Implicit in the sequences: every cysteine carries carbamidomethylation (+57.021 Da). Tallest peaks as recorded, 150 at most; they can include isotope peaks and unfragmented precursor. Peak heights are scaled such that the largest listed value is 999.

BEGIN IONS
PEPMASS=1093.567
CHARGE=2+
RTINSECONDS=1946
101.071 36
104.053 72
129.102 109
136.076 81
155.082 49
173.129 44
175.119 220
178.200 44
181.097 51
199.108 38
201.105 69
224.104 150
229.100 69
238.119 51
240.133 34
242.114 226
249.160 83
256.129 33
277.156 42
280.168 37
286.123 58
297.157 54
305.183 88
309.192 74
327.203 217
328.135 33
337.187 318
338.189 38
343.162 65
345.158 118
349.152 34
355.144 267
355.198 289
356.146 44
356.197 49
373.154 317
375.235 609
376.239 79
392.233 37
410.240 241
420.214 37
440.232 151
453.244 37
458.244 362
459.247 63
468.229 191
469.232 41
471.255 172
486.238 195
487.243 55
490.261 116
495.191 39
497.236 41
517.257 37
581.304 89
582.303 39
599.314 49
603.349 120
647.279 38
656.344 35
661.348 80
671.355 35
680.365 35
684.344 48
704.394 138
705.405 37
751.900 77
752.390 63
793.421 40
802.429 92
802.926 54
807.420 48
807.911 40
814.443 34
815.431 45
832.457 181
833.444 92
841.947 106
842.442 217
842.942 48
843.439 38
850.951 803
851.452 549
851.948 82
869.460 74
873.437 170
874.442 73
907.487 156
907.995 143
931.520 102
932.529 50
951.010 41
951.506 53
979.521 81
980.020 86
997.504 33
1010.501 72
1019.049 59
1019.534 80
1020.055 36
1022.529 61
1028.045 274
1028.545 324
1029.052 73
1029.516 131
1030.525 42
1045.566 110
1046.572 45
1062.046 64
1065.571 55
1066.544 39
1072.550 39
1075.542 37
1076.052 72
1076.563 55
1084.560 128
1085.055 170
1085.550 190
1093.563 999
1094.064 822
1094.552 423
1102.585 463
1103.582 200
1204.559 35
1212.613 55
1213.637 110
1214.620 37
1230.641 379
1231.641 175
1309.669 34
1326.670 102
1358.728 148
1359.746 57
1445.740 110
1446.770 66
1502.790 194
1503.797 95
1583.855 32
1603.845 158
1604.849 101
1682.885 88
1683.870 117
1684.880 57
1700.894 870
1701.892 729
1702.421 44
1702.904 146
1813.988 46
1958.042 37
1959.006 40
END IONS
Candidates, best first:
#1 MPGSLPTGSKQGNVQTLDSIR (confidence 99%)
Mods: none
Elemental formula: C91H156N28O32S
Cleavages seen: 18 of 20
Annotated peaks: 101.071 is imm. Q, 104.053 is imm. M, 155.082 is internal-PG, 175.119 is y(1), 181.097 is internal-PT-H2O, 199.108 is internal-PT, 201.105 is a(2), 224.104 is internal-PGS-H2O, 229.100 is b(2), 238.119 is internal-PTG-H2O, 242.114 is internal-PGS, 256.129 is internal-PTG, 286.123 is b(3), 343.162 is internal-PTGS, 345.158 is a(4), 355.144 is b(4)-H2O, 355.198 is internal-PGSL, 356.146 is b(4)-H2O isotope, 373.154 is b(4), 375.235 is y(3), 376.239 is y(3) isotope, 458.244 is a(5), 459.247 is a(5) isotope, 468.229 is b(5)-H2O, 469.232 is b(5)-H2O isotope, 471.255 is internal-PTGSK, 486.238 is b(5), 487.243 is b(5) isotope, 490.261 is y(4), 599.314 is internal-PTGSKQ, 603.349 is y(5), 656.344 is a(7), 671.355 is y(12)-NH3++, 684.344 is b(7), 704.394 is y(6), 751.900 is y(14)++, 793.421 is y(15)-H2O++, 802.429 is y(15)++, 802.926 is y(15)++ isotope, 814.443 is y(7)-H2O, 815.431 is y(7)-NH3, 832.457 is y(7), 841.947 is y(16)-H2O++, 842.442 is y(16)-NH3++, 842.942 is y(16)-NH3++ isotope, 843.439 is y(16)-NH3++ 2nd isotope, 850.951 is y(16)++, 851.452 is y(16)++ isotope, 851.948 is y(16)++ 2nd isotope, 907.487 is y(17)++, 907.995 is y(17)++ isotope, 931.520 is y(8), 932.529 is y(8) isotope, 951.010 is y(18)++, 951.506 is y(18)++ isotope, 979.521 is y(19)++, 980.020 is y(19)++ isotope, 997.504 is b(20)-H2O++, 1019.049 is y(20)-H2O++, 1019.534 is y(20)-NH3++, 1028.045 is y(20)++, 1028.545 is y(20)++ isotope, 1029.052 is y(20)++ 2nd isotope, 1045.566 is y(9), 1046.572 is y(9) isotope, 1066.544 is b(11)-H2O, 1093.563 is precursor++, 1094.064 is precursor++ isotope, 1102.585 is y(10), 1103.582 is y(10) isotope, 1230.641 is y(11), 1231.641 is y(11) isotope, 1358.728 is y(12), 1502.790 is y(14), 1503.797 is y(14) isotope, 1603.845 is y(15), 1604.849 is y(15) isotope, 1682.885 is y(16)-H2O, 1683.870 is y(16)-NH3, 1684.880 is y(16)-NH3 isotope, 1700.894 is y(16), 1701.892 is y(16) isotope, 1702.904 is y(16) 2nd isotope, 1813.988 is y(17), 1958.042 is y(19)

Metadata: Recorded for this sample: run type: standard. MS/MS fragmentation: HCD. The peptides are synthetic standards.